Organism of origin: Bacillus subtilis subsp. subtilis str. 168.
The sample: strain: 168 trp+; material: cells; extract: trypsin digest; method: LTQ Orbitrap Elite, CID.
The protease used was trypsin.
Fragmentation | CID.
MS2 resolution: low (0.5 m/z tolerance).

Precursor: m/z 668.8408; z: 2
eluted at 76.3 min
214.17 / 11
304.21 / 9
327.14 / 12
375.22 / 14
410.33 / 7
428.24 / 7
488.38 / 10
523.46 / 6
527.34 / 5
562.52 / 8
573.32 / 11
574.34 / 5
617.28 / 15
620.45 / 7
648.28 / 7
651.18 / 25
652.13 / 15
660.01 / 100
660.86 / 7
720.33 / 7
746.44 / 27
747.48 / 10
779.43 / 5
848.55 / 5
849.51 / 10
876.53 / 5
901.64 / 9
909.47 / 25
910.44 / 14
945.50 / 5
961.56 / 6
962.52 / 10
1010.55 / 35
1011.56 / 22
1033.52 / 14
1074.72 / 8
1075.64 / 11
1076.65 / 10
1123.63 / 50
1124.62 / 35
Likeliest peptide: (cam)-GVLTYEEIAER (70%)
Marked peaks: y2 = 304.21, y3 = 375.22, y4 = 488.38, y5 = 617.28, y6 = 746.44, y7 = 909.47, y8 = 1010.55, y9 = 1123.63, y9^2 = 562.52, b2 = 214.17, b3 = 327.14, b4 = 428.24, b6 = 720.33, b7 = 849.51, b8 = 962.52, b9 = 1033.52, b4-H2O = 410.33, b5-H2O = 573.32, b8-NH3 = 945.50, prec-H2O^2 = 660.01, y6 13C = 747.48, y7 13C = 910.44, y8 13C = 1011.56, y9 13C = 1124.62